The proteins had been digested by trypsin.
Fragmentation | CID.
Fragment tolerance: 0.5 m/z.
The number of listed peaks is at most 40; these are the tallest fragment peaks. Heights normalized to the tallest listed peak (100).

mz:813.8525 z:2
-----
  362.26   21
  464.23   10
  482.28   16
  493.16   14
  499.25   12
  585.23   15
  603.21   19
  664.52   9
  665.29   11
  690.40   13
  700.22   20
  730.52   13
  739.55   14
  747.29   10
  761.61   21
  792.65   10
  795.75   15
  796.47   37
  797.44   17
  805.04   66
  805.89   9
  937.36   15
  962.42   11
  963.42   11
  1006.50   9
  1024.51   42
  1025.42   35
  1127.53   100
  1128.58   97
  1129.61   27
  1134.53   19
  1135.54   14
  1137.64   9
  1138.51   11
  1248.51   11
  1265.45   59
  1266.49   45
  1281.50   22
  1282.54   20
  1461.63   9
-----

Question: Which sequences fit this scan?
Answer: {"SDDATLSGSQTAMPVM[+15.9949]": "95%"}

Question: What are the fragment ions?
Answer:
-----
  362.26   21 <y3>
  464.23   10 <?>
  482.28   16 <?>
  493.16   14 <y4>
  499.25   12 <?>
  585.23   15 <b6-18>
  603.21   19 <b6>
  664.52   9 <?>
  665.29   11 <y6>
  690.40   13 <b7>
  700.22   20 <?>
  730.52   13 <?>
  739.55   14 <?>
  747.29   10 <b8>
  761.61   21 <?>
  792.65   10 <?>
  795.75   15 <?>
  796.47   37 <?>
  797.44   17 <?>
  805.04   66 <prec-18^2>
  805.89   9 <?>
  937.36   15 <y9>
  962.42   11 <b10>
  963.42   11 <?>
  1006.50   9 <?>
  1024.51   42 <y10>
  1025.42   35 <y10 13C>
  1127.53   100 <?>
  1128.58   97 <?>
  1129.61   27 <?>
  1134.53   19 <b12>
  1135.54   14 <b12 13C>
  1137.64   9 <?>
  1138.51   11 <?>
  1248.51   11 <b13-17>
  1265.45   59 <b13>
  1266.49   45 <b13 13C>
  1281.50   22 <?>
  1282.54   20 <?>
  1461.63   9 <b15>
-----

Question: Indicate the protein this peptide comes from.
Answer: methylmalonate-semialdehyde dehydrogenase (CoA acylating) (CGI_10016140, K1R252), residues 509 to 524 (not unique: other genes encoding it, 7).